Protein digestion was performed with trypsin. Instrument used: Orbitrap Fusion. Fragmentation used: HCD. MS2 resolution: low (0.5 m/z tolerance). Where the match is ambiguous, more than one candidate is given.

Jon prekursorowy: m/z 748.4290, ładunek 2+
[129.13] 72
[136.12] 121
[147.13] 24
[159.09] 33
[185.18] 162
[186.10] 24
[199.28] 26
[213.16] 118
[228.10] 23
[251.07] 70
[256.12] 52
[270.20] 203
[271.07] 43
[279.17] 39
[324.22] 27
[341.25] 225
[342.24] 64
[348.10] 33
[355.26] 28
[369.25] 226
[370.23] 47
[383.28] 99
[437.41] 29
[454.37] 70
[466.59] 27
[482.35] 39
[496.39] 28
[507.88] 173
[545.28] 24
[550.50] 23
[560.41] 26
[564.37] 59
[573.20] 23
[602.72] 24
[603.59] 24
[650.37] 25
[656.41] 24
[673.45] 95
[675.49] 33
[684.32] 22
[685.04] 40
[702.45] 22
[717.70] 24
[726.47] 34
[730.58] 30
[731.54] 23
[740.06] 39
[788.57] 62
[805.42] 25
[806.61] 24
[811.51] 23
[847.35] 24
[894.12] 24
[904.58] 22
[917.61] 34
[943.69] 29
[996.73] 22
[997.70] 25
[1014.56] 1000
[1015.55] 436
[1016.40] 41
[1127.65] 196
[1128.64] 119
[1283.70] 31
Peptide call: LVGVIPEDQSVLRA, confident, 99%
Molecular formula: C66H114N18O21
Calculated mass: 1494.8406 Da
Mass error: +1.9 ppm
Matched intensity: 70%
Bond coverage: 8 of 13
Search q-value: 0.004
Neutral mass: 1494.843 Da
Cleavage: one end was not made by the enzyme
Assigned peaks: 185.18 a2, 213.16 b2, 228.10 y2-H2O, 270.20 b3, 341.25 a4 or y3-H2O, 369.25 b4, 370.23 b4 iso1, 454.37 a5, 482.35 b5, 507.88 y9^2, 545.28 y5, 564.37 y10^2, 656.41 y6-NH3, 673.45 y6, 788.57 y7, 805.42 b8-H2O, 917.61 y8, 1014.56 y9, 1015.55 y9 iso1, 1127.65 y10, 1128.64 y10 iso1, 1283.70 y12